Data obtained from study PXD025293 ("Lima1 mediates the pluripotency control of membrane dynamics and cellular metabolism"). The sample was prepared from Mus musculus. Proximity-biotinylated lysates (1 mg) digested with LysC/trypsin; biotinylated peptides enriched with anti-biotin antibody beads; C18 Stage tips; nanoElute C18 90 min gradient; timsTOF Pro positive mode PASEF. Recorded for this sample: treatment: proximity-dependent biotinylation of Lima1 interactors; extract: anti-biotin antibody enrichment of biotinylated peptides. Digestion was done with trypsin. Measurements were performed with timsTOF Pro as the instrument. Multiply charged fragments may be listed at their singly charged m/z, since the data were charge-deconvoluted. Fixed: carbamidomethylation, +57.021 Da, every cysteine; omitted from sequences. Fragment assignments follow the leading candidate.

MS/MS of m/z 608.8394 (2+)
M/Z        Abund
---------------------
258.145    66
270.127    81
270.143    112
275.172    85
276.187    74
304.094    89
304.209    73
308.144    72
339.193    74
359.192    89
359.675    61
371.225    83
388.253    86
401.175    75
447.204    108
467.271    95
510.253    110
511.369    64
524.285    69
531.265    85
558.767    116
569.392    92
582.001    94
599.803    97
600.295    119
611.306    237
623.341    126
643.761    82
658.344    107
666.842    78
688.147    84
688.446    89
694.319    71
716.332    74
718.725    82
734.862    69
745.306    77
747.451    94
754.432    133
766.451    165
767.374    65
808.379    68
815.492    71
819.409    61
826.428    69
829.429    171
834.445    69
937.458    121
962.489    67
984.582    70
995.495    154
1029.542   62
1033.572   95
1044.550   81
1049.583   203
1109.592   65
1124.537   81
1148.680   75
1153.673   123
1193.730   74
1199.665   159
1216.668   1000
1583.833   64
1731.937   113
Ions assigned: 258.145: y2-NH3, 270.143: b3, 275.172: y2, 371.225: y3-NH3, 388.253: y3, 716.332: b6, 829.429: b7, 834.445: y6, 984.582: y8-CH4SO, 1216.668: precursor
Proposed sequence: PATLM(ox)WLIQK (confidence 65%)